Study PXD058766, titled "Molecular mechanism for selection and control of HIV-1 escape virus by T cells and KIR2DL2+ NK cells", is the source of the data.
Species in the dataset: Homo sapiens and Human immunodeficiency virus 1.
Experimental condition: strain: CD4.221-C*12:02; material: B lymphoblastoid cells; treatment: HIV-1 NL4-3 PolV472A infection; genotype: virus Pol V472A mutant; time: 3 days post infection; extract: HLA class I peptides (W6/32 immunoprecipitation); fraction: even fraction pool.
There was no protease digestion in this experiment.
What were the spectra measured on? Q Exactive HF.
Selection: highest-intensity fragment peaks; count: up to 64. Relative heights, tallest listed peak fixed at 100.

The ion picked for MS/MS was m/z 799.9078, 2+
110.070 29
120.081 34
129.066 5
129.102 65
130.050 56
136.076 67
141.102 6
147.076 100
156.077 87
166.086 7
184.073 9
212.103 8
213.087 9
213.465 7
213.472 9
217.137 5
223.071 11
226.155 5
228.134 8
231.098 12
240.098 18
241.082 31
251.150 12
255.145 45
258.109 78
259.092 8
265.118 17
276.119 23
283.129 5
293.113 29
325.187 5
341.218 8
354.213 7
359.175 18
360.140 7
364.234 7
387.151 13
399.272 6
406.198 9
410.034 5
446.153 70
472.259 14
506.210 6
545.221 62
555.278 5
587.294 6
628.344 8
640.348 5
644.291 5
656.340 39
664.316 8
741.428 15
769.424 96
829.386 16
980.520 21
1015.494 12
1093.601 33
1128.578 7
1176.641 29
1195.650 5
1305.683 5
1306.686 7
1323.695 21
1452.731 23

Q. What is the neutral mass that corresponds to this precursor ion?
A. The neutral mass is 1597.801 Da, from (m/z − 1.00728) × 2.

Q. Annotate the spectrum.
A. imm. H = 110.07, y1-H2O = 129.07, y1-NH3 = 130.05, imm. Y = 136.08, y1 = 147.08, internal PN = 212.10, internal TE-H2O = 213.09, internal NL = 228.13, internal TE = 231.10, internal LH = 251.15, y2-H2O = 258.11, y2-NH3 = 259.09, a2 = 265.12, y2 = 276.12, b2 = 293.11, internal LPN = 325.19, internal TEE = 360.14, internal ILH = 364.23, y3-H2O = 387.15, b3 = 406.20, y4 = 506.21, internal PNLTE = 555.28, a5 = 628.34, b5 = 656.34, a6 = 741.43, b6 = 769.42, b8 = 980.52, b9 = 1093.60, b10-H2O = 1176.64, b11-H2O = 1305.68, b11-H2O iso1 = 1306.69, b11 = 1323.70, b12 = 1452.73

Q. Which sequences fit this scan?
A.
1. YEILHLPNLTEEQ (near certain)
Looks chimeric with: MINLISVGGQHQGVF/2 at m/z 800.42, with y1 = 166.09, b3 = 359.18, b4 = 472.26, y5 = 587.29, y10 = 1015.49, y11 = 1128.58